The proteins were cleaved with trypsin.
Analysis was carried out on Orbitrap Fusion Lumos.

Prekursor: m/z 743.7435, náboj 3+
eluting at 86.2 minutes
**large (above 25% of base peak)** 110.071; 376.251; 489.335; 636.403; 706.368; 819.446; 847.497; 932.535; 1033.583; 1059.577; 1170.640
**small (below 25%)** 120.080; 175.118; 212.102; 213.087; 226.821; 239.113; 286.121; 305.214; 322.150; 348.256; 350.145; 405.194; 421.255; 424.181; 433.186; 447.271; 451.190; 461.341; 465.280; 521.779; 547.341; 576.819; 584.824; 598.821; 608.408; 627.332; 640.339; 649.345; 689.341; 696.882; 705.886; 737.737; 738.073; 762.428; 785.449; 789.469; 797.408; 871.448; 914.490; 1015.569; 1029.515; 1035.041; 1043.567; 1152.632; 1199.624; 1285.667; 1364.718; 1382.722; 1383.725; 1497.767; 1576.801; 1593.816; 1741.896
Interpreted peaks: 175.118 is y1 +R, 421.255 is y3 +FV, 706.368 is y6 +PGM, 819.446 is y7 +L, 932.535 is y8 +L, 1033.583 is y9 +T, 1170.640 is y10 +H, 1285.667 is y11 +D, 1382.722 is y12 +P, 1593.816 is y14 +PN, 797.408 is y14(2+), 376.251 is b1 +(+304.21)-A, 489.335 is b2 +I, 636.403 is b3 +F, 847.497 is b5 +PN, 1059.577 is b7 +PD, 598.821 is b8(2+) +H, 649.345 is b9(2+) +T, 705.886 is b10(2+) +L, 762.428 is b11(2+) +L, 689.341 is y6-NH3, 1015.569 is y9-H2O, 1152.632 is y10-H2O, 576.819 is y10-H2O(2+), 1364.718 is y12-H2O, 1576.801 is y14-NH3, 640.339 is b9-H2O(2+), 696.882 is b10-H2O(2+), 348.256 is a1, 461.341 is a2, 608.408 is a3, 737.737 is parent-H2O(3+), 738.073 is parent-NH3(3+), 212.102 is int PN, 213.087 is int PD, 239.113 is int HT, 286.121 is int PGM, 350.145 is int PDH, 424.181 is int PNPD, 433.186 is int PGMF, 451.190 is int PDHT, 465.280 is int HTLL, 110.071 is imm. H, 120.080 is imm. F, 305.214 is whole tag, 1383.725 is y12 13C
Match: (+304.21)-AIFPNPDHTLLPGMFVR
Conf.: confident, 99%
Other candidates: none
Monoisotopic mass: 2228.2101 Da | Mass error: -0.6 ppm